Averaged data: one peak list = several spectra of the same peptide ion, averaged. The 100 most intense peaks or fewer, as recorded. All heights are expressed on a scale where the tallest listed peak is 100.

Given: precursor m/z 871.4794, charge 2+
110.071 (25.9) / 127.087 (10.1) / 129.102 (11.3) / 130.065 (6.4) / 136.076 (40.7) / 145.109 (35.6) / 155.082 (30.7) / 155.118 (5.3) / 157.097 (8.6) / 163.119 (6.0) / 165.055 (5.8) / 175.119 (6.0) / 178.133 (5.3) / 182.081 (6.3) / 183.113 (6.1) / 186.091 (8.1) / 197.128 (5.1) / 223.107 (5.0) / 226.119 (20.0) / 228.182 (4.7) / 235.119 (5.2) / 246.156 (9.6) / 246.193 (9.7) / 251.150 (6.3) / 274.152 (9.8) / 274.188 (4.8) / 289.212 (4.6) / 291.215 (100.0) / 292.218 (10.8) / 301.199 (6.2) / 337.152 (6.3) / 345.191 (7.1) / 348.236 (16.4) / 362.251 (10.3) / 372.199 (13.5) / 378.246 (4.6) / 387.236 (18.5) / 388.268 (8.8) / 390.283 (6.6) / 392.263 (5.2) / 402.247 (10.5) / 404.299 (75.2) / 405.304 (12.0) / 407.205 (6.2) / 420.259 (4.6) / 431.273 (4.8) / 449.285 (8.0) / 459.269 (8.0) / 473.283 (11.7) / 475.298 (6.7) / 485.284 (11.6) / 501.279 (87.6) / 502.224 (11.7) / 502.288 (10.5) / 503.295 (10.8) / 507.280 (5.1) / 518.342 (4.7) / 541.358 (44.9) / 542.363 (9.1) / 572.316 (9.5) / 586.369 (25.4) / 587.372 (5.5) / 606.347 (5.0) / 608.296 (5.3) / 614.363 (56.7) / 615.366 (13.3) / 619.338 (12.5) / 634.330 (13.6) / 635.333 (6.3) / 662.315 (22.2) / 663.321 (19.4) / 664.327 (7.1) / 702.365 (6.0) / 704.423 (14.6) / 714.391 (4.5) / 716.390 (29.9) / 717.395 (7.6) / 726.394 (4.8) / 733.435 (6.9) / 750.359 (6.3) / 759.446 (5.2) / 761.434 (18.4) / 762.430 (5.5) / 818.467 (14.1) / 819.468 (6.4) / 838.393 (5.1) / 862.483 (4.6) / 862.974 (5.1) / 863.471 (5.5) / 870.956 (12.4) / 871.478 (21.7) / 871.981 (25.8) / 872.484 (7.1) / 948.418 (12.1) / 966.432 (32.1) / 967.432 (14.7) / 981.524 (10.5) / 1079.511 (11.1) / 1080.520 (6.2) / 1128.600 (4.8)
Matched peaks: y(1)+ (291.215); b(3)+ (501.279); y(2)+ (404.299); b(4)+ (614.363); y(3)+ (541.358); Imm-Y (136.076); intact tag (145.109); Imm-H (110.071); precursor++ isotope (871.981); a(4)+ (586.369); precursor++ (871.478); b(2)+ (387.236); b(5)+ (761.434); y(4)+ (704.423); y(5)+ (818.467); b(4)+ isotope (615.366); y(2)+ isotope (405.304); a(3)+ (473.283); y(1)+ isotope (292.218); b(3)+ isotope (502.288); y(6)+ (981.524); b(1)+ (274.152); a(1)+ (246.156); y(3)+ isotope (542.363); precursor++ 2nd isotope (872.484); a(5)+ (733.435); y(5)+ isotope (819.468); HL internal (251.150); a(4)+ isotope (587.372); precursor-H2O++ 2nd isotope (863.471); b(5)+ isotope (762.430); precursor-H2O++ isotope (862.974); y(7)+ (1128.600); y(1)-NH3+ (274.188); precursor-H2O++ (862.483)
Proposed sequence: (+144.10)-ELNLFYNYHLK(+144.10) (confidence 99%)
Calculated mass: 1740.9443 Da; Intensity explained: 56%; Bonds covered: 10 of 10; Protein: Adenylosuccinate synthetase (Adss, Q8IDF6)

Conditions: Taxonomy: Plasmodium falciparum. Fragmented by HCD.